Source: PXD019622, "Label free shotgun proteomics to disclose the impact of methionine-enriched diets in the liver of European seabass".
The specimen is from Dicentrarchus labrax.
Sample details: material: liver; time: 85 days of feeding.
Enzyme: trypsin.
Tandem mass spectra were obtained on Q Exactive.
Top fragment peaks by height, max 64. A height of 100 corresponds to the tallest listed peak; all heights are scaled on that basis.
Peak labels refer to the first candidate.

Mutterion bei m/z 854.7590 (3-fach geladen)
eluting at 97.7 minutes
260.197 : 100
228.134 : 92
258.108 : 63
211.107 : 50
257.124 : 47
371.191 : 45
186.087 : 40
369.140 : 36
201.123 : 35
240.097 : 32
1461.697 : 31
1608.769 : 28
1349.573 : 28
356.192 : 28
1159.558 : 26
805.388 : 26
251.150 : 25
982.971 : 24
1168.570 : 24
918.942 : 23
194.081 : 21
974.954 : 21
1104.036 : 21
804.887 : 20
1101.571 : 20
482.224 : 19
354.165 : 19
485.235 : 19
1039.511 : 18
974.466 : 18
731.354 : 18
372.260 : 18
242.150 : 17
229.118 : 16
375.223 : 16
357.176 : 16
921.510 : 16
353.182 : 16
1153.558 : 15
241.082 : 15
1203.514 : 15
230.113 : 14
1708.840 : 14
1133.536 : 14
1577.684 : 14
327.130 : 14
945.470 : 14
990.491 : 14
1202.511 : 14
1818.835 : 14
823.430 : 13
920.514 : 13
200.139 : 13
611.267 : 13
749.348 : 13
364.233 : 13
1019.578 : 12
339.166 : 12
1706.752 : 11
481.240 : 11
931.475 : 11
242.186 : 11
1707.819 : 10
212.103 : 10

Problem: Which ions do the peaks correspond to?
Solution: 260.197: y2 +LK | 375.223: y3 +D | 749.348: y6 +NME | 945.470: y8 +PV | 731.354: y13^2 | 1608.769: y14 +F | 804.887: y14^2 | 918.942: y16^2 +EV | 982.971: y17^2 +Q | 1039.511: y18^2 +L | 1104.036: y19^2 +E | 228.134: b2 +VQ | 356.192: b3 +Q | 485.235: b4 +E | 242.186: y2-H2O | 974.466: y17-NH3^2 | 1159.558: y20-NH3^2 | 211.107: b2-NH3 | 339.166: b3-NH3 | 200.139: a2 | 201.123: EV-CO internal | 229.118: EV internal | 230.113: QE-CO internal | 240.097: QE-H2O internal | 242.150: LQ internal | 257.124: QQ internal | 258.108: QE internal | 353.182: QEL-H2O internal | 357.176: QEV internal | 371.191: QEL internal | 805.388: y14^2 M+1

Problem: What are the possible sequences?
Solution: VQQELQEVFGTSDRPVNMEDLK
Match probability: 0.99
Lower-ranked matches: nothing close

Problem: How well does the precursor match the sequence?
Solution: The m/z should be 854.7550 in theory, so the error is +4.7 ppm.

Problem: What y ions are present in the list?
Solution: y2, y3, y6, y8, y13, y14, y16, y17, y18 and y19.

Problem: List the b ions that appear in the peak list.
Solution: b2, b3 and b4.